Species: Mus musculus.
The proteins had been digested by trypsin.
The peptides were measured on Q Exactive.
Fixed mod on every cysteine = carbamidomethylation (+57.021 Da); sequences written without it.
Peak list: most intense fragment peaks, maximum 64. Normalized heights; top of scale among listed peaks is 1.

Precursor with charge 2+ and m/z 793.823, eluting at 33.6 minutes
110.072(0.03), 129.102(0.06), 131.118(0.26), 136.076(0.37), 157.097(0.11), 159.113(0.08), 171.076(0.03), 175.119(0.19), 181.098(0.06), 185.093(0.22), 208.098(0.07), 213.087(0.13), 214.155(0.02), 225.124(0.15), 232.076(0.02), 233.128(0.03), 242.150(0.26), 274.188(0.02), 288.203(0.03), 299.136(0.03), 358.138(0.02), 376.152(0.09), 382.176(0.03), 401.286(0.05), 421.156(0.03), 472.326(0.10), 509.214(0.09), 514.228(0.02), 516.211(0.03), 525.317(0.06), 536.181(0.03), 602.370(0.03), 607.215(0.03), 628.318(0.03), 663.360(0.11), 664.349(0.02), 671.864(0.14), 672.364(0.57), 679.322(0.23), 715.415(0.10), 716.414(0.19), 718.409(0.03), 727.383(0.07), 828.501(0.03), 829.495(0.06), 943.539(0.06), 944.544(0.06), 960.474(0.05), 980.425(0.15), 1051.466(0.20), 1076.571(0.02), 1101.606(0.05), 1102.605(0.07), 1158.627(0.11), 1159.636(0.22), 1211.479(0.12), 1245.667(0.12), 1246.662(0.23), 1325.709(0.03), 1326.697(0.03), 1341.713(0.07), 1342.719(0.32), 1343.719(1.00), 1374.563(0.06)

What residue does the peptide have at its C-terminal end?
Arginine, R.

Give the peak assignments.
imm. Y = 136.076; y_1 = 175.119; a_2 = 185.093; b_2 = 213.087; b_3-H2O = 358.138; b_3 = 376.152; internal-PYC = 421.156; y_4 = 509.214; b_4 = 536.181; b_5 = 607.215; y_6 = 679.322; y_8 = 980.425; y_9 = 1051.466; y_10 = 1211.479; y_11 = 1374.563

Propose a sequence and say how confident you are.
DPYCAWDGISCSR (confidence 99%)

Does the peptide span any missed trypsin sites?
No site was missed.

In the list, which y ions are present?
y1, y4, y6, y8, y9, y10 and y11.

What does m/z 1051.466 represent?
m/z 1051.466 corresponds to y_9, i.e. the last 9 residues (AWDGISCSR), charge 1+.

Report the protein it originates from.
Semaphorin-3E (Sema3e, P70275), residues 534 to 546.